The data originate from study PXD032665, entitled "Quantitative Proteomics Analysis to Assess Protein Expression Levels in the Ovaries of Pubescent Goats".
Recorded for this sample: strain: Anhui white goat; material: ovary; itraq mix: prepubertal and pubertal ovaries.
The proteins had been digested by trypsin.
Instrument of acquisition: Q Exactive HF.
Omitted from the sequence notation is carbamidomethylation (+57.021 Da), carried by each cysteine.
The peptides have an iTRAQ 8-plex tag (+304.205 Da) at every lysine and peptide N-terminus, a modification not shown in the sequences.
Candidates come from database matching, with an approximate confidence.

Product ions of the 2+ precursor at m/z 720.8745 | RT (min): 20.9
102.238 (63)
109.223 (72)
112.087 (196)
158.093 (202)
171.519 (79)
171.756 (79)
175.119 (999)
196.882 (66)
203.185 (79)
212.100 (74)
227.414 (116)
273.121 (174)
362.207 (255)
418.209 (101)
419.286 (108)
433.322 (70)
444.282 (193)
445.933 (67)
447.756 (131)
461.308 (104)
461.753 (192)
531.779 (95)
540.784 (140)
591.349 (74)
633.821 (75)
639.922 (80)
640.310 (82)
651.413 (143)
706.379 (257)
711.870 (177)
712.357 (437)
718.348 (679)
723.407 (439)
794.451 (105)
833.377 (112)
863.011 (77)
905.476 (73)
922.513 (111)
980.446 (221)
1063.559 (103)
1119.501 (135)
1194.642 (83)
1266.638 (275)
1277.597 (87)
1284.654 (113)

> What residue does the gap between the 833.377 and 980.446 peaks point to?
Gap: 147.069 | Match: phenylalanine (F) | Residue mass: 147.068

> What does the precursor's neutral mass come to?
The calculation (m/z − 1.00728) × 2 returns 1439.734 Da.

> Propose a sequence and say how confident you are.
RFDAQTGADR (firm, 99%)

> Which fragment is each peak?
- y1, 175.119
- y4, 418.209
- y7, 718.348
- y8, 833.377
- y9, 980.446
- b1, 461.308
- b3, 723.407
- b4, 794.451
- b5, 922.513
- b5++, 461.753
- b7++, 540.784
- b9, 1266.638
- b9++, 633.821
- y1-NH3, 158.093
- y2-NH3, 273.121
- b2-NH3, 591.349
- b3-NH3, 706.379
- b5-NH3, 905.476
- b7-NH3, 1063.559
- b7-H2O++, 531.779
- a1, 433.322
- precursor-H2O++, 711.870
- precursor-NH3++, 712.357
- imm R-NH3, 112.087

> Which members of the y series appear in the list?
y1, y4, y7, y8 and y9.

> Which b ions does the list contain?
b1, b3, b4, b5, b7 and b9.

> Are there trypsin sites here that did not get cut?
Yes, 1: after R1.

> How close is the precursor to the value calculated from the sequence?
The calculated value is m/z 720.8785, and the resulting error is -5.5 ppm.